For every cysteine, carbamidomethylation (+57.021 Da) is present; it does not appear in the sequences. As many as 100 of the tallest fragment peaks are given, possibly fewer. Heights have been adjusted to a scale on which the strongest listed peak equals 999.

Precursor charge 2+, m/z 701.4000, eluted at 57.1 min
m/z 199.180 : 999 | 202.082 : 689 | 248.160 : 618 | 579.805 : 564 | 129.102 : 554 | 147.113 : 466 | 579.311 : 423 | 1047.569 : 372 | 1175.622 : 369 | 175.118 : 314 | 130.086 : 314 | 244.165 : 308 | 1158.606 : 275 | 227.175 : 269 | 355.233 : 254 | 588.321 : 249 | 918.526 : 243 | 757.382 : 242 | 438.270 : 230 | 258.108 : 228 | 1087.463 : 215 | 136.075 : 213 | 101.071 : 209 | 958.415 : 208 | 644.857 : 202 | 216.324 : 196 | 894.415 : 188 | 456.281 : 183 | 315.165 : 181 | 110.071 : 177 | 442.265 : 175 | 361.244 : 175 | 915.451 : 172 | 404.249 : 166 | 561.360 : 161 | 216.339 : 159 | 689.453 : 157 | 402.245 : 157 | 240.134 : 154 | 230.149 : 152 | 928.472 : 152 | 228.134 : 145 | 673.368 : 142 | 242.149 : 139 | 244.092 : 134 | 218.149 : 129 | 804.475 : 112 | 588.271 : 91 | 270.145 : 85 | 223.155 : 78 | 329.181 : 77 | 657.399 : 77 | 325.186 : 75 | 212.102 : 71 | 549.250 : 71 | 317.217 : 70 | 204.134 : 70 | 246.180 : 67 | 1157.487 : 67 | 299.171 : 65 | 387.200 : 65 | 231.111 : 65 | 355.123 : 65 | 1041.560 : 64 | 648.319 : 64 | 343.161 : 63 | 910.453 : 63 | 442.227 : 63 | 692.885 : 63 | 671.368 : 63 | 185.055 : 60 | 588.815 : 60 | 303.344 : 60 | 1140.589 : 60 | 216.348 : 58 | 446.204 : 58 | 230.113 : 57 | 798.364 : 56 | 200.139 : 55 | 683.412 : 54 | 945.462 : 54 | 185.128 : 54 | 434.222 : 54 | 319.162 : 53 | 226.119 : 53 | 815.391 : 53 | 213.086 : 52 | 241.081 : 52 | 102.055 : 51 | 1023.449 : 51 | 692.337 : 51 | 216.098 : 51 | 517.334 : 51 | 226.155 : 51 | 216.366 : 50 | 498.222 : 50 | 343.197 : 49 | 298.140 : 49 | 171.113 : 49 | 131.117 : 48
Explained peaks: [(147.113, "y1"), (248.160, "y2"), (361.244, "y3"), (561.360, "y5"), (689.453, "y6"), (804.475, "y7"), (918.526, "y8"), (1047.569, "y9"), (1175.622, "y10"), (588.321, "y10^2+"), (644.857, "y11^2+"), (227.175, "b2"), (355.233, "b3"), (928.472, "b8"), (1041.560, "b9"), (129.102, "y1-H2O"), (130.086, "y1-NH3"), (230.149, "y2-H2O"), (1158.606, "y10-NH3"), (579.311, "y10-H2O^2+"), (579.805, "y10-NH3^2+"), (199.180, "a2"), (692.885, "prec-NH3^2+"), (216.098, "internal EN-CO"), (230.113, "internal QE-CO"), (242.149, "internal IQ"), (244.092, "internal EN"), (258.108, "internal QE"), (101.071, "immonium Q"), (102.055, "immonium E")]
Best candidate: LIQENDKSLITK (prob. 0.99)
Chemical formula: C61H108N16O21
Theoretical neutral mass: 1400.7875 Da
Share of listed intensity explained: 51%
Bond coverage: 11 of 11
Observed mass: 1400.785 Da

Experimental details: Conditions of this sample: organism: microbial mat metagenome (Epsilon- and Gammaproteobacteria); material: filamentous microbial biofilm; setting: shallow-water marine gas vent, about 3 m depth; extract: total protein, Laemmli buffer and urea, in-gel trypsin digest; method: label-free nanoLC-MS/MS, C18, Q Exactive HF, data-dependent acquisition. The proteins had been digested by trypsin.